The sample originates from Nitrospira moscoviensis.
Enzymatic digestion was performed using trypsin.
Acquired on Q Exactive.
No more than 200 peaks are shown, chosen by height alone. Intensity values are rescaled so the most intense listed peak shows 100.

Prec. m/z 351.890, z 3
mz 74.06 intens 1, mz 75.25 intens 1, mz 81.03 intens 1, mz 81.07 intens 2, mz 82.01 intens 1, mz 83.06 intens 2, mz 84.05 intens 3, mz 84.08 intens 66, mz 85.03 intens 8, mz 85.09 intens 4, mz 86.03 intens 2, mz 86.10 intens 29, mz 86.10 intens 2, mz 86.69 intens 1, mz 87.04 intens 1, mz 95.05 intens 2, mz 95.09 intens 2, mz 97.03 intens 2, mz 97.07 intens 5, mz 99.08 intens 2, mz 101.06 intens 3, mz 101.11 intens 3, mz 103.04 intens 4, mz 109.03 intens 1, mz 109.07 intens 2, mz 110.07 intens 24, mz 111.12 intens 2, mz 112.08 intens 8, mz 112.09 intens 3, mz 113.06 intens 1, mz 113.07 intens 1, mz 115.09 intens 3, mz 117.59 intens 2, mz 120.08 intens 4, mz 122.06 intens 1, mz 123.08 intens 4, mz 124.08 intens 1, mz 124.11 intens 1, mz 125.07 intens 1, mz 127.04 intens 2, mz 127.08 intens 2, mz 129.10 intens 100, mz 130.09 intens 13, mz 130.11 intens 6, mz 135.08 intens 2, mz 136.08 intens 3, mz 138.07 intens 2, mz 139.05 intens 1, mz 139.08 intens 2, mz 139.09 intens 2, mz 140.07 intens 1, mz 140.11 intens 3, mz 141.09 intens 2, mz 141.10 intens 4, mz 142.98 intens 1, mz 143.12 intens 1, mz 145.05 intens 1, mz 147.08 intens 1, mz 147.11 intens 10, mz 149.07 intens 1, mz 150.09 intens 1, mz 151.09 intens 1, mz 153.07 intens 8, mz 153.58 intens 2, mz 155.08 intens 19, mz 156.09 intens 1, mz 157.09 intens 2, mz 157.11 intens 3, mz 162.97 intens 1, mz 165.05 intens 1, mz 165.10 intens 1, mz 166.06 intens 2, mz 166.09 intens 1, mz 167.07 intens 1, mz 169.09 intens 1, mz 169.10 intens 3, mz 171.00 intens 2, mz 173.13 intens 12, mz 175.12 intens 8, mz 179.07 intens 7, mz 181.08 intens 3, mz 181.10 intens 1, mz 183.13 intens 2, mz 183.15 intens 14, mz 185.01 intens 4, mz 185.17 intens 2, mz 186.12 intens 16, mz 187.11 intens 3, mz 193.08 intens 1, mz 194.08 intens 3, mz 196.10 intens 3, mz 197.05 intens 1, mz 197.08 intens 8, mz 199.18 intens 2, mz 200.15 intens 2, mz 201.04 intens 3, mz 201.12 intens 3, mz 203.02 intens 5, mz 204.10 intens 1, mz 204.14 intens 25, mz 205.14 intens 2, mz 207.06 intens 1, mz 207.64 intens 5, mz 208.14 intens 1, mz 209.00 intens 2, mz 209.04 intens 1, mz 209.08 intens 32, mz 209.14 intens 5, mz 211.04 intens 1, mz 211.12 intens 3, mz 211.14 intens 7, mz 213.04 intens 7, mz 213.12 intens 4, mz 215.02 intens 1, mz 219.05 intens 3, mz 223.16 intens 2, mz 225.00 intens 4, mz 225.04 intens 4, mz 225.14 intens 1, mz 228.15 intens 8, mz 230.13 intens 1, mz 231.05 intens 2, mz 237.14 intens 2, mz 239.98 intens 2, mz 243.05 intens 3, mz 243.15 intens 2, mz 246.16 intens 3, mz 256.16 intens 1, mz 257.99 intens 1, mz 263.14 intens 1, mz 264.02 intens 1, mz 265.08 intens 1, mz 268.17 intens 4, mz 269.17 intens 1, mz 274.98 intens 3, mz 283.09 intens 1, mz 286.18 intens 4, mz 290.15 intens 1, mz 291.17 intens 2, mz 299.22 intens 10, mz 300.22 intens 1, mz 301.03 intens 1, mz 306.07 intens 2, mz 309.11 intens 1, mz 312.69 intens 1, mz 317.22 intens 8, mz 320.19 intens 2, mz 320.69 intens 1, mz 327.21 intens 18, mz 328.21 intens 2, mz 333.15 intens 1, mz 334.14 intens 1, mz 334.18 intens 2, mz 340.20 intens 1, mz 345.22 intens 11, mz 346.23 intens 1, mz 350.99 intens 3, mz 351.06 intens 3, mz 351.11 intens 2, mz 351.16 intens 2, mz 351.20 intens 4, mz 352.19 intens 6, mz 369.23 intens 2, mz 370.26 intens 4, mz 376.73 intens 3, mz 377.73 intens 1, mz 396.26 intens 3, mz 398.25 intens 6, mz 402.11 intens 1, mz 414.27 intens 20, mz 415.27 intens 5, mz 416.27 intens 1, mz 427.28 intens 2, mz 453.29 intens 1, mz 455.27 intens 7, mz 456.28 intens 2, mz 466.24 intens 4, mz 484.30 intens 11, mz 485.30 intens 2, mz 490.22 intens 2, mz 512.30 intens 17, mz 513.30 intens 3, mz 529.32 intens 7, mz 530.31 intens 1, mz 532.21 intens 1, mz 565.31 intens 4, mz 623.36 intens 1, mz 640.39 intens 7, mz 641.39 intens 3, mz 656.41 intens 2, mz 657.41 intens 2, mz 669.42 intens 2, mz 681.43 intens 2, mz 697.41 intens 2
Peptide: RAVAGGKPLGK - secure, 99%
Chemical formula: C46H84N16O12
Monoisotopic mass: 1052.6455 Da
Cleavages seen: 9 of 10
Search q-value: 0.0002
Observed mass: 1052.648 Da
Peak annotations: y1-18 129.10, imm(K-17) 84.08, imm(L/I) 86.10, y2 204.14, y4 414.27, b3 327.21, b6 512.30, y2-18 186.12, y1-17 130.09, a6 484.30, y1 147.11, a3 299.22, y3 317.22, b2 228.15, b5 455.27, b7 640.39, b4 398.25, y1-18 M+1 130.11, y4^2 207.64, y4 M+1 415.27, internal PLG 268.17, a4 370.26, imm(K-17) M+1 85.09, b7 M+1 641.39, b6 M+1 513.30, b2-17 211.12, imm(K) 101.11, y2-17 187.11, y4-18 396.26, imm(R-17) 112.09, y2 M+1 205.14, a5 427.28, b5 M+1 456.28, y7 656.41, a2 200.15, internal GGK 243.15, y7 M+1 657.41, b8^2 369.23, a6 M+1 485.30, b7-17 623.36, a3 M+1 300.22, y4 M+2 416.27, internal PLG M+1 269.17, internal GGKP 340.20, y1^2 74.06, y4^2 M+1 208.14